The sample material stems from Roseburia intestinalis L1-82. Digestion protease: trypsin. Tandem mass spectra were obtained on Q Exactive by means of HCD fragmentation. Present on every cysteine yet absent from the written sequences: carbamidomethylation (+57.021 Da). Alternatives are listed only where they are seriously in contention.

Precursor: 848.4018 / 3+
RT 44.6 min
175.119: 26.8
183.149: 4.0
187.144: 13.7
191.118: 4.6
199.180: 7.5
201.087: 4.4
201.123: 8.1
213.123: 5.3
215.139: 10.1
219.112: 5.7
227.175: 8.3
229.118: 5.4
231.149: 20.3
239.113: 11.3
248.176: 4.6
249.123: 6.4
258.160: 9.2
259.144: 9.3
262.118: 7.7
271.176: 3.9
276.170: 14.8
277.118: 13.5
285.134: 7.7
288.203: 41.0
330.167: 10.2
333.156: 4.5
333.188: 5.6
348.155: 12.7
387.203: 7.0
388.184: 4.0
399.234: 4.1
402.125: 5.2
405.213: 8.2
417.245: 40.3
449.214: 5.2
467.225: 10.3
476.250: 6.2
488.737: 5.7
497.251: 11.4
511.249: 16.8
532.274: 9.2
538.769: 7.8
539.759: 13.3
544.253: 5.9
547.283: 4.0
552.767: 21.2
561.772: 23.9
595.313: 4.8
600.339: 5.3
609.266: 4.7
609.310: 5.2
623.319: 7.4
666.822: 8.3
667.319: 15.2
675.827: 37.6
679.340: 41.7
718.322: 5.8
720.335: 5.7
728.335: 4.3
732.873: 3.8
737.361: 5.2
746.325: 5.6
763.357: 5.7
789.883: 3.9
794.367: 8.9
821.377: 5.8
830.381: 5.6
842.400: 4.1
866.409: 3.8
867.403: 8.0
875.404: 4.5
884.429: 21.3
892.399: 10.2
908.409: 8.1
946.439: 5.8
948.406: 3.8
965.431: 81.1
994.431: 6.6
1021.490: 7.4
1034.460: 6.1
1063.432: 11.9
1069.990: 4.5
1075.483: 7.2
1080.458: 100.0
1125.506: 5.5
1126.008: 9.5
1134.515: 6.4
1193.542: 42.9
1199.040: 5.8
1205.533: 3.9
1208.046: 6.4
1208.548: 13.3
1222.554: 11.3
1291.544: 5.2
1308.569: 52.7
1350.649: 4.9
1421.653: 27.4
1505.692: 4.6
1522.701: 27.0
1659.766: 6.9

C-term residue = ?
R, that is, arginine.

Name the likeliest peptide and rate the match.
KFEAFNFHTIDIN(deam)GNDFDEIR
Match probability: 99%
Runners-up: none in contention

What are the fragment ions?
175.119 y1; 288.203 y2; 417.245 y3; 532.274 y4; 679.340 y5; 794.367 y6; 908.409 y7; 965.431 y8; 1080.458 y9; 1193.542 y10; 1308.569 y11; 1421.653 y12; 1522.701 y13; 1659.766 y14; 830.381 y14^2; 1069.990 y18^2; 1134.515 y19^2; 1208.046 y20^2; 276.170 b2; 405.213 b3; 476.250 b4; 623.319 b5; 737.361 b6; 884.429 b7; 1021.490 b8; 511.249 b8^2; 561.772 b9^2; 1350.649 b11; 675.827 b11^2; 789.883 b13^2; 271.176 y2-NH3; 399.234 y3-H2O; 948.406 y8-NH3; 1063.432 y9-NH3; 1291.544 y11-NH3; 821.377 y14-H2O^2; 1125.506 y19-H2O^2; 1126.008 y19-NH3^2; 1199.040 y20-H2O^2; 258.160 b2-H2O; 259.144 b2-NH3; 387.203 b3-H2O; 388.184 b3-NH3; 720.335 b6-NH3; 867.403 b7-NH3; 552.767 b9-H2O^2; 609.310 b10-H2O^2; 666.822 b11-H2O^2; 667.319 b11-NH3^2; 248.176 a2; 842.400 prec-H2O^3; 187.144 int. TI-CO; 191.118 int. AF-CO; 201.087 int. EA; 201.123 int. ID-CO; 215.139 int. TI; 219.112 int. AF; 229.118 int. ID; 239.113 int. HT; 249.123 int. FE-CO; 262.118 int. FN; 277.118 int. FE; 285.134 int. FH; 330.167 int. TID; 333.156 int. AFN; 348.155 int. FEA; 402.125 int. N(deam)GND; 467.225 int. HTID; 1208.548 y20^2 M+1

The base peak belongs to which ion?
m/z 1080.458, ion y9, the last 9 residues (NGNDFDEIR), charge 1+.

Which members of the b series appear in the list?
b2, b3, b4, b5, b6, b7, b8, b9, b11 and b13.